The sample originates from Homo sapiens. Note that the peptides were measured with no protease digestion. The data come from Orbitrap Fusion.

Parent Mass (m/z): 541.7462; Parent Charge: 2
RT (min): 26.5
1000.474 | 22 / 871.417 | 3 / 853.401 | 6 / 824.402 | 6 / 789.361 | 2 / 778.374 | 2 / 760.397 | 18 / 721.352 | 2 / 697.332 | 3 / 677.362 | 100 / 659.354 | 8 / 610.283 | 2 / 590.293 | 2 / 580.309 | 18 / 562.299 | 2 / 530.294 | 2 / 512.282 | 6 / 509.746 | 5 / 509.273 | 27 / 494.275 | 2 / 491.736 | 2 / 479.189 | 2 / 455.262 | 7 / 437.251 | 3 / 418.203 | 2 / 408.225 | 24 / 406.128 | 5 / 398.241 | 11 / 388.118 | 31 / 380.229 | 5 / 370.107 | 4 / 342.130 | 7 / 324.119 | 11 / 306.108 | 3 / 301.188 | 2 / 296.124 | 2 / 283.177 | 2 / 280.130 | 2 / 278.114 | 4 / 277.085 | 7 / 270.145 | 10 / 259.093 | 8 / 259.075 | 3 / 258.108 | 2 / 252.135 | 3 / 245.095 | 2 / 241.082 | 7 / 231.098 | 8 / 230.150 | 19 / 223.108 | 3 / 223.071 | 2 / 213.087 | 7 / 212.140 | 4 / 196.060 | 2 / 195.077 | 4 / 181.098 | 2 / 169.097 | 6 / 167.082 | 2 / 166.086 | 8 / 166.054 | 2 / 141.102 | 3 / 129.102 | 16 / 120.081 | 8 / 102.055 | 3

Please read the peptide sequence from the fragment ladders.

Since the precursor at m/z 541.7462 has charge 2+, its neutral mass is 1081.478 Da.

Take water plus a proton (19.018) as the start and read the y series from the C-terminus:
y1 166.086: +147.068 = F
y2 223.108: +57.022 = G
y3 280.130: +57.022 = G
y4 408.225: +128.095 = K
y5 509.273: +101.048 = T
y6 580.309: +71.036 = A
y7 677.362: +97.053 = P
y8 824.402: +147.040 = M(+15.99)
MH+ minus the last y ion: 258.08 = maybe E + E

From the N-terminus, the b series, with one proton (1.007) as its origin:
b2 259.093: +258.086 = maybe E + E
b3 406.128: +147.035 = M(+15.99)

Sequence with mass gaps: [gap 258.086]M(ox)PATKGGF.

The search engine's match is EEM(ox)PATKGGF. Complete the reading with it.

The gap of 258.086 is EE, calculated 258.085.
Total: 1081.475 Da calculated, 1081.478 Da from the precursor.

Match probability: 0.99
Peak identities:
m/z 102.055: a1
m/z 120.081: imm F
m/z 141.102: PA-CO internal
m/z 166.086: y1
m/z 169.097: PA internal
m/z 212.140: TK-H2O internal
m/z 223.108: y2
m/z 230.150: TK internal
m/z 231.098: a2
m/z 241.082: b2-H2O
m/z 245.095: M(ox)P internal
m/z 252.135: PAT-H2O internal
m/z 259.075: EM(ox)-H2O internal
m/z 259.093: b2
m/z 270.145: PAT internal
m/z 277.085: EM(ox) internal
m/z 280.130: y3
m/z 283.177: ATK-H2O internal
m/z 301.188: ATK internal
m/z 342.130: b3-CH4SO
m/z 388.118: b3-H2O
m/z 398.241: PATK internal
m/z 406.128: b3
m/z 408.225: y4
m/z 455.262: PATKG internal
m/z 509.273: y5
m/z 509.746: parent-CH4SO++
m/z 512.282: PATKGG internal
m/z 562.299: y6-H2O
m/z 580.309: y6
m/z 659.354: y7-H2O
m/z 677.362: y7
m/z 760.397: y8-CH4SO
m/z 824.402: y8
m/z 853.401: b9-CH4SO